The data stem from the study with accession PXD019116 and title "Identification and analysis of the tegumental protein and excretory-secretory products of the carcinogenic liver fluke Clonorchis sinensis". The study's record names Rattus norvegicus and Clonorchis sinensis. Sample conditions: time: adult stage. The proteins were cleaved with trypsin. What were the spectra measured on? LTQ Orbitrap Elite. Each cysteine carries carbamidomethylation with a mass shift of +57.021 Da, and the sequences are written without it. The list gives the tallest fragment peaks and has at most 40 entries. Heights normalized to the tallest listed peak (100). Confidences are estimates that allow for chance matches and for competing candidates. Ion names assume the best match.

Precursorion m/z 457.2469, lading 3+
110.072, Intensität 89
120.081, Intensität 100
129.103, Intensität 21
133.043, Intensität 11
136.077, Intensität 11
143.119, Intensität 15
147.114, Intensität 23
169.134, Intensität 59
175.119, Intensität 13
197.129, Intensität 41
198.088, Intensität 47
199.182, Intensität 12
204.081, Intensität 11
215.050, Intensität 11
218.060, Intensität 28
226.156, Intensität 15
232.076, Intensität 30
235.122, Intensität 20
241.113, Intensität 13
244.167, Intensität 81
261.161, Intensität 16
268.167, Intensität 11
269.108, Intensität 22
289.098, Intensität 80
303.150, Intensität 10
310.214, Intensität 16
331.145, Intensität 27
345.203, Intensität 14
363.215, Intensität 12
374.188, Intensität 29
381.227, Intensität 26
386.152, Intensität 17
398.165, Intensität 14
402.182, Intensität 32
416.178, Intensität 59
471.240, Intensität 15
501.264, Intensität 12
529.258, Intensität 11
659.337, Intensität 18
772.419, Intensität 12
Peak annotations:
m/z 110.072: H immonium
m/z 120.081: F immonium
m/z 129.103: y(1)-H2O
m/z 133.043: C(cam) immonium
m/z 147.114: y(1)
m/z 169.134: int. PV-CO
m/z 197.129: int. PV
m/z 204.081: a(2)
m/z 218.060: int. CG
m/z 226.156: y(2)-H2O
m/z 232.076: b(2)
m/z 235.122: int. HP
m/z 241.113: int. MH-CO
m/z 244.167: y(2)
m/z 261.161: int. IF
m/z 268.167: int. GLP
m/z 269.108: int. MH
m/z 289.098: b(3)
m/z 310.214: int. LPV
m/z 331.145: int. CGL
m/z 363.215: y(3)-H2O
m/z 374.188: a(4)
m/z 381.227: y(3)
m/z 402.182: b(4)
m/z 416.178: int. FMH
m/z 529.258: int. IFMH
m/z 659.337: y(5)
m/z 772.419: y(6)
Top hit: ACGLPVIFMHPK
Chance of being right: 0.99
Intensity explained: 83%
Bonds covered: 8 of 11
Source protein: Methylmalonyl-CoA epimerase (CLF_100312, G7Y363)
Termini: one end was not made by the enzyme
Order not fixed by the main ion series: A1-C2, P5-V6, F8-M9